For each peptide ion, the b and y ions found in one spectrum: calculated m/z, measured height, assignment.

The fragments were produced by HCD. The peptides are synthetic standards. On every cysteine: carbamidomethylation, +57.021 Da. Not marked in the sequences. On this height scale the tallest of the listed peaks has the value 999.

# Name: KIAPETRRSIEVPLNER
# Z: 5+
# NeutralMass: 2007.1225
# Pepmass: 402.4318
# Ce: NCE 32
Peak m/z,rel. int.,Annotation
175.119,283,y1
209.606,4,y3 2+
242.186,31,b2
304.162,167,y2
313.223,12,b3
314.674,13,y5 2+
320.687,4,b6 2+
347.205,7,b9 3+
384.900,19,b10 3+
398.737,6,b7 2+
418.204,797,y3
427.914,999,b11 3+
460.937,620,b12 3+
493.288,35,b13 3+
531.289,55,y4
539.319,52,b5
576.846,9,b10 2+
627.350,109,y16 3+
640.366,5,b6
641.367,230,b11 2+
690.902,66,b12 2+

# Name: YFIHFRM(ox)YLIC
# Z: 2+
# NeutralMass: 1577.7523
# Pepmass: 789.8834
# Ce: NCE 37
Peak m/z,rel. int.,Annotation
179.048,999,y1
292.133,276,y2
311.139,604,b2
424.223,28,b3
506.247,305,b7 2+
561.282,107,b4
578.276,23,y8 2+
587.779,183,b8 2+
708.350,29,b5
708.352,29,y10 2+
871.416,24,y6
1011.487,26,b7
1018.485,79,y7
1155.544,67,y8
1174.550,30,b8
1287.634,27,b9

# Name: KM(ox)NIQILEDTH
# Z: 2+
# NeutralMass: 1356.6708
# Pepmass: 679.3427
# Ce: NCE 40
Peak m/z,rel. int.,Annotation
156.077,999,y1
257.124,317,y2
276.138,48,b2
316.165,7,b5 2+
372.151,116,y3
390.181,17,b3
501.194,95,y4
614.278,132,y5
631.323,24,b5
727.362,50,y6
744.407,24,b6
855.421,19,y7
857.491,7,b7
968.505,14,y8
1082.548,12,y9

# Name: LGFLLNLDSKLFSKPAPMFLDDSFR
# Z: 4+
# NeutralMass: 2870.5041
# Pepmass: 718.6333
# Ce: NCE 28
Peak m/z,rel. int.,Annotation
171.113,253,b2
175.119,150,y1
318.181,581,b3
409.219,122,y3
431.265,213,b4
450.217,110,y7 2+
524.246,130,y4
564.263,165,y9 2+
639.273,614,y5
648.308,163,y11 2+
752.357,376,y6
776.728,308,y20 3+
783.429,99,b21 3+
814.423,999,y21 3+
829.406,188,y14 2+
852.117,330,y22 3+
885.948,155,y15 2+
899.426,360,y7
901.140,227,y23 3+
920.147,430,y24 3+
987.050,184,b18 2+
993.511,215,y17 2+
1030.466,110,y8
1051.025,111,y18 2+
1060.584,140,b19 2+
1127.519,241,y9
1221.130,123,y21 2+
1295.609,345,y11

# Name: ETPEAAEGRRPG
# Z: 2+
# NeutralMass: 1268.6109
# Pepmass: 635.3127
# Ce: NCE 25
Peak m/z,rel. int.,Annotation
173.092,60,y2
231.098,47,b2
329.193,72,y3
407.220,460,y8 2+
520.268,604,y10 2+
542.316,275,y5
549.270,569,b10 2+
570.791,999,y11 2+
728.310,69,b7
941.432,52,b9

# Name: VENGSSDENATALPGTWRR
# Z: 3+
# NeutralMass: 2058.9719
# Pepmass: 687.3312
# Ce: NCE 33
Peak m/z,rel. int.,Annotation
175.119,121,y1
229.118,314,b2
343.161,17,b3
386.714,84,y6 2+
400.183,22,b4
443.256,21,y7 2+
478.775,36,y8 2+
529.299,106,y9 2+
564.817,81,y10 2+
621.839,196,y11 2+
686.360,534,y12 2+
743.873,197,y13 2+
772.421,115,y6
787.390,351,y14 2+
830.906,289,y15 2+
859.416,538,y16 2+
916.438,999,y17 2+
980.959,216,y18 2+

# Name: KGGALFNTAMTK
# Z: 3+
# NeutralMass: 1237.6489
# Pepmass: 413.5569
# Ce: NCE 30
Peak m/z,rel. int.,Annotation
147.113,906,y1
186.124,40,b2
248.160,376,y2
314.182,238,b4
379.201,293,y3
395.216,36,b8 2+
427.266,999,b5
450.238,312,y4
527.273,186,y10 2+
551.286,265,y5
574.335,227,b6
665.329,294,y6
688.378,42,b7

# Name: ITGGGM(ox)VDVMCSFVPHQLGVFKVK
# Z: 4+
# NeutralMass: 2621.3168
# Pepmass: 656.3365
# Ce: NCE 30
Peak m/z,rel. int.,Annotation
147.113,297,y1
215.139,257,b2
246.181,85,y2
528.322,99,y9 2+
533.239,253,b6
576.848,999,y10 2+
626.382,399,y11 2+
677.434,118,y6
699.916,122,y12 2+
743.432,562,y13 2+
747.334,599,b8
790.519,105,y7
823.448,799,y14 2+
846.403,487,b9
888.968,458,y15 2+
918.577,101,y8
938.502,139,y16 2+
996.016,87,y17 2+
1152.689,834,y10

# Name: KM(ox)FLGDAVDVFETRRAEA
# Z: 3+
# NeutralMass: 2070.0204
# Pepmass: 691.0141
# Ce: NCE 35
Peak m/z,rel. int.,Annotation
276.138,106,b2
297.159,35,b5 2+
352.196,111,y6 2+
539.786,972,y9 2+
646.833,159,y11 2+
682.352,664,y12 2+
703.385,71,y6
739.865,154,y13 2+
768.376,891,y14 2+
824.918,563,y15 2+
898.452,999,y16 2+
926.972,57,b16 2+
971.970,161,y17 2+
979.496,48,y8

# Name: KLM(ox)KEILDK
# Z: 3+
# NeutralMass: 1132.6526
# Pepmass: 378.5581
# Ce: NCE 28
Peak m/z,rel. int.,Annotation
147.113,607,y1
188.116,23,y3 2+
195.114,62,b3 2+
242.186,55,b2
244.658,48,y4 2+
262.140,890,y2
323.683,113,b5 2+
375.224,999,y3
380.225,106,b6 2+
389.222,174,b3
436.767,39,b7 2+
446.744,266,y7 2+
488.308,586,y4
494.281,180,b8 2+
503.286,542,y8 2+
517.317,110,b4
617.350,274,y5
646.359,69,b5
745.445,235,y6
759.443,47,b6
892.481,29,y7

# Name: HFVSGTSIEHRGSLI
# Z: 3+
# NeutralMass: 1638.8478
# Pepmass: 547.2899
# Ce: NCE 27
Peak m/z,rel. int.,Annotation
132.102,216,y1
245.186,68,y2
285.135,618,b2
315.156,28,b6 2+
341.703,280,y6 2+
384.203,116,b3
406.225,155,y7 2+
462.767,104,y8 2+
471.235,25,b4
506.283,155,y9 2+
528.257,120,b5
545.341,158,y5
548.265,74,b10 2+
585.317,84,y11 2+
626.315,93,b11 2+
628.833,343,y12 2+
654.826,24,b12 2+
678.367,999,y13 2+
682.399,629,y6
698.342,611,b13 2+
716.336,488,b7
751.902,779,y14 2+
754.884,360,b14 2+
811.442,742,y7
829.420,126,b8
924.526,143,y8
958.463,98,b9
1011.558,111,y9
1256.659,47,y12